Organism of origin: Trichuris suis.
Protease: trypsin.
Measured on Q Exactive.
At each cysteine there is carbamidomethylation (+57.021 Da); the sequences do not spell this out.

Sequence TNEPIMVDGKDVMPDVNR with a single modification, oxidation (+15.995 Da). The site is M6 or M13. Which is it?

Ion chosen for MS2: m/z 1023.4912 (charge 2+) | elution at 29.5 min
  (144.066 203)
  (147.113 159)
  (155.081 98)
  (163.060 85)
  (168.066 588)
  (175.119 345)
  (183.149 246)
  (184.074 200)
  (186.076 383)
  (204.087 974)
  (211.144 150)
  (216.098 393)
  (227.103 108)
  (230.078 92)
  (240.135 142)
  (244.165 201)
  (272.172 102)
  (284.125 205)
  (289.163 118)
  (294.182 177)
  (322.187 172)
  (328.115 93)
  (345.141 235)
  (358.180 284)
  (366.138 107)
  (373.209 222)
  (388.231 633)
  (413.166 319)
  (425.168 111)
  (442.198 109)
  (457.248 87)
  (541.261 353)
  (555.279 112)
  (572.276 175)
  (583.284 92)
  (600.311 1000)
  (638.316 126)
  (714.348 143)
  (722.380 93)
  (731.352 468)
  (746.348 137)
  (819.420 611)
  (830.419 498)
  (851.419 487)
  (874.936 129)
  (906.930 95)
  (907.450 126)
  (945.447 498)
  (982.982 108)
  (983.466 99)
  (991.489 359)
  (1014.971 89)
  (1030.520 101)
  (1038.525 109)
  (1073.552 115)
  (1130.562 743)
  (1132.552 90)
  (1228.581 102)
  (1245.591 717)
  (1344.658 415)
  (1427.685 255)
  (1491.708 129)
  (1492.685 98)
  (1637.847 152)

The signal assigned to y7 at 830.419, y10 at 1130.562 and y11 at 1245.591 is compatible with M6 and not with M13. M6 bears the modification, and the peptide is TNEPIM(ox)VDGKDVMPDVNR.

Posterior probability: 90%
Assigned peaks: 175.119 -> y1; 183.149 -> PI-28 internal; 211.144 -> PI internal; 216.098 -> b2; 227.103 -> EP internal; 289.163 -> y2; 328.115 -> b3-17; 345.141 -> b3; 358.180 -> PIM(ox) internal; 388.231 -> y3; 425.168 -> b4-17; 442.198 -> b4; 457.248 -> PIM(ox)V internal; 555.279 -> b5; 572.276 -> PIM(ox)VD internal; 583.284 -> y5-17; 600.311 -> y5; 638.316 -> b6-64; 714.348 -> y13-64^2+; 731.352 -> y6; 746.348 -> y13^2+; 819.420 -> y15-64^2+; 830.419 -> y7; 851.419 -> y15^2+; 906.930 -> y16-18^2+; 945.447 -> y8; 991.489 -> prec-64^2+; 1014.971 -> prec-17^2+; 1073.552 -> y9; 1130.562 -> y10; 1245.591 -> y11; 1344.658 -> y12; 1491.708 -> y13